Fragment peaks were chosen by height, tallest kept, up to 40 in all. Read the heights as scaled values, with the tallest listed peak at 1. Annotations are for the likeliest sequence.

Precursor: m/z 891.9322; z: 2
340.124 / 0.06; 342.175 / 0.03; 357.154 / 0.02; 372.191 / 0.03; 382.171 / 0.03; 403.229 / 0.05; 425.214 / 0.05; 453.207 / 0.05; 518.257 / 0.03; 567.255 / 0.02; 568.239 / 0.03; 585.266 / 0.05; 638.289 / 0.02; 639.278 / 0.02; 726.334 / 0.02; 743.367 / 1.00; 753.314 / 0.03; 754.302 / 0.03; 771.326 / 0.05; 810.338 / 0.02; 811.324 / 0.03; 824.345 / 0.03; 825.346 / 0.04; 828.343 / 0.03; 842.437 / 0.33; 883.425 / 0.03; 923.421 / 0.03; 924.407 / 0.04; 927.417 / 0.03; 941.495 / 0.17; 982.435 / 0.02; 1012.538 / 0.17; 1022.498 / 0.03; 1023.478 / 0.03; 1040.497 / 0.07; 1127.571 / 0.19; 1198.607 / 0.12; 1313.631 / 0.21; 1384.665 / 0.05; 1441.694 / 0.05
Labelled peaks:
* 403.23 = y3
* 518.26 = y4
* 743.37 = y6
* 842.44 = y7
* 941.50 = y8
* 1012.54 = y9
* 1127.57 = y10
* 1198.61 = y11
* 1313.63 = y12
* 1384.67 = y13
* 1441.69 = y14
* 342.18 = b4
* 585.27 = b7
* 771.33 = b9
* 1040.50 = b12
* 726.33 = y6-NH3
* 382.17 = b5-NH3
* 453.21 = b6-NH3
* 567.26 = b7-H2O
* 568.24 = b7-NH3
* 638.29 = b8-H2O
* 639.28 = b8-NH3
* 753.31 = b9-H2O
* 754.30 = b9-NH3
* 824.35 = b10-H2O
* 825.35 = b10-NH3
* 923.42 = b11-H2O
* 924.41 = b11-NH3
* 1022.50 = b12-H2O
* 1023.48 = b12-NH3
* 883.43 = precursor-NH3(2+)
Top candidate: IGGNGADADAVVPQDVER
Reliability: very strong
Theoretical neutral mass: 1781.8544 Da | Precursor mass error: -2.6 ppm | Matched intensity: 92%

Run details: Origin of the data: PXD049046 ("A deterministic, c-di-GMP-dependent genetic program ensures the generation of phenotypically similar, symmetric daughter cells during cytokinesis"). Source organism: Myxococcus xanthus. Sample conditions: material: cells; treatment: biotin 100 µM and cephalexin 35 µg/ml; time: 4 h; medium: 1% CTT liquid medium; extract: streptavidin enrichment of biotinylated proteins, on-bead tryptic digest. enzyme=trypsin. Measured on Orbitrap Exploris 480 (HCD).